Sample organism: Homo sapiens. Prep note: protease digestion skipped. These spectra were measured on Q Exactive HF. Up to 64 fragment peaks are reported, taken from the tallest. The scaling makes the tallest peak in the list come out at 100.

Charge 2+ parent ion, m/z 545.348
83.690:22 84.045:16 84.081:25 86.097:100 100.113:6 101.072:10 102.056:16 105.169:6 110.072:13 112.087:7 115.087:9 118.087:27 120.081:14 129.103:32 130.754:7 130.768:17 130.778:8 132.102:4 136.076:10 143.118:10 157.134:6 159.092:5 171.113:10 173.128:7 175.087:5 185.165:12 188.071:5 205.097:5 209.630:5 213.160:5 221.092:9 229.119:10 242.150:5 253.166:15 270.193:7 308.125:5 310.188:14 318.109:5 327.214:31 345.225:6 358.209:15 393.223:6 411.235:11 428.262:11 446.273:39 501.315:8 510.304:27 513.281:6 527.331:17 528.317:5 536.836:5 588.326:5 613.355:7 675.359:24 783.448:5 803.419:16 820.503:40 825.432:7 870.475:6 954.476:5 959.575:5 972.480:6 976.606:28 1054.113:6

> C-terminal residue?
That is leucine or isoleucine (L/I).

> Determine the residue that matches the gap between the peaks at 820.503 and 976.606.
Difference 156.103, in line with arginine (R) (residue mass 156.101).

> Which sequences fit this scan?
IRGSKIRFL 95%

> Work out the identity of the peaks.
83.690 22 n/a
84.045 16 n/a
84.081 25 K-NH3 immonium
86.097 100 L/I immonium
100.113 6 n/a
101.072 10 n/a
102.056 16 n/a
105.169 6 n/a
110.072 13 n/a
112.087 7 R-NH3 immonium
115.087 9 n/a
118.087 27 n/a
120.081 14 F immonium
129.103 32 n/a
130.754 7 n/a
130.768 17 n/a
130.778 8 n/a
132.102 4 y1
136.076 10 n/a
143.118 10 n/a
157.134 6 n/a
159.092 5 n/a
171.113 10 n/a
173.128 7 n/a
175.087 5 n/a
185.165 12 n/a
188.071 5 n/a
205.097 5 n/a
209.630 5 n/a
213.160 5 n/a
221.092 9 n/a
229.119 10 n/a
242.150 5 n/a
253.166 15 b2-NH3
270.193 7 b2
308.125 5 n/a
310.188 14 b3-NH3
318.109 5 n/a
327.214 31 b3
345.225 6 n/a
358.209 15 n/a
393.223 6 n/a
411.235 11 n/a
428.262 11 n/a
446.273 39 n/a
501.315 8 n/a
510.304 27 n/a
513.281 6 n/a
527.331 17 n/a
528.317 5 n/a
536.836 5 p-NH3(2+)
588.326 5 n/a
613.355 7 n/a
675.359 24 n/a
783.448 5 n/a
803.419 16 n/a
820.503 40 y7
825.432 7 n/a
870.475 6 n/a
954.476 5 n/a
959.575 5 y8-NH3
972.480 6 n/a
976.606 28 y8
1054.113 6 n/a